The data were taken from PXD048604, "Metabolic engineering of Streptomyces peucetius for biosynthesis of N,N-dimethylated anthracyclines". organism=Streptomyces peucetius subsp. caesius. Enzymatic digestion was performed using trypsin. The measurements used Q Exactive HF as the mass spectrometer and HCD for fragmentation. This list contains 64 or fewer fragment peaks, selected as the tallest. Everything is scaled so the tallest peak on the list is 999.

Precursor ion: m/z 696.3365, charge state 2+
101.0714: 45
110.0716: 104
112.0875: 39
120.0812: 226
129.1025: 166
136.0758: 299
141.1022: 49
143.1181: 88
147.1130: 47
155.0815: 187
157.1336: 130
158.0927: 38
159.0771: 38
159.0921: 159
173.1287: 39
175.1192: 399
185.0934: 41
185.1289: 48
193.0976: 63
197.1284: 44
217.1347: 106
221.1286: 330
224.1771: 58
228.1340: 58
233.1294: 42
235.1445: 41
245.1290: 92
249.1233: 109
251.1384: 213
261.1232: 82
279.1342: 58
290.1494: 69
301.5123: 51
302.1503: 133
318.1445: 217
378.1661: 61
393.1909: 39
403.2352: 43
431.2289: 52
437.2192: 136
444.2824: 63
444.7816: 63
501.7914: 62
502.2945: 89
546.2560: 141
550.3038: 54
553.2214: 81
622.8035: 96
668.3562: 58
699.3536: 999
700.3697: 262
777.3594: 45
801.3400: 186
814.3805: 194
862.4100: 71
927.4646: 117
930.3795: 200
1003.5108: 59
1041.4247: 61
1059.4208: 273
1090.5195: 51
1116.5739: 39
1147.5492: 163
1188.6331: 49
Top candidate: FPGYLDPANNAGR (high)
Modified residues: none; Calculated mass: 1390.6630 Da; Matched intensity: 44%; Bonds covered: 7 of 12; Protein's organism: Streptomyces peucetius
Peak labels: y(7) = 699.35 | y(1) = 175.12 | imm Y = 136.08 | imm F = 120.08 | internal-PGY = 318.14 | y(8) = 814.38 | y(11) = 1147.55 | internal-PGYLD = 546.26 | b(3) = 302.15 | y(9) = 927.46 | a(2) = 217.13 | y(12)(2+) = 622.80 | b(2) = 245.13 | internal-PGYL = 431.23 | y(10) = 1090.52 | imm R-NH3 = 112.09 | y(1)-NH3 = 158.09